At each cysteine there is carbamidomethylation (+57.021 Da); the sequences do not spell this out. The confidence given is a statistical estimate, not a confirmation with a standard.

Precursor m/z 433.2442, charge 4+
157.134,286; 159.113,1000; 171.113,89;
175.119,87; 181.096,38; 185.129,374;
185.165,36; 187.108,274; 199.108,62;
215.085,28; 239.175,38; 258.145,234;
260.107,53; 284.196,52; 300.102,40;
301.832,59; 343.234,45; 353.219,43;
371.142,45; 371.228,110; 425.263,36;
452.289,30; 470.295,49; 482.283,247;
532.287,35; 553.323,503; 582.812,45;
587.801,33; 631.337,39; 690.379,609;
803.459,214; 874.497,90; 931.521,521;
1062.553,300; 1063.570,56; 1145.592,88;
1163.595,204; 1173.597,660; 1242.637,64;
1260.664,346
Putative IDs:
- SVALVPTMGALHAGHLR | very high, 99%
Mods: none
Elemental formula: C76H128N24O20S
Precursor mass error: +1.1 ppm
Backbone bonds with an ion: 13 of 16
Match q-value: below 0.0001
Species: Sordaria macrospora
Order taken from the database: S1-V2, P6-T7, H15-L16
Peak assignments: internal-AL-28 at 157.13; a2 at 159.11; internal-VA at 171.11; y1 at 175.12; internal-PT-18 at 181.10; internal-AL at 185.13; b2 at 187.11; internal-PT at 199.11; b3 at 258.15; internal-MGA at 260.11; internal-VAL at 284.20; a4 at 343.23; b4-18 at 353.22; b4 at 371.23; y3 at 425.26; b5-18 at 452.29; b5 at 470.30; y4 at 482.28; y5 at 553.32; y6 at 690.38; y7 at 803.46; y8 at 874.50; y9 at 931.52; y10 at 1062.55; y11-18 at 1145.59; y12 at 1260.66

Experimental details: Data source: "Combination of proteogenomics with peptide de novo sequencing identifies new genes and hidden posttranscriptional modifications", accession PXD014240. Sample organism: Sordaria macrospora. Sample conditions: strain: R19027 (wild type); genotype: wild type; genome: PRJNA391581; material: mycelium; time: 7 days; medium: BMM liquid medium; method: trypsin digestion, pH 8. Protease for the digest: trypsin.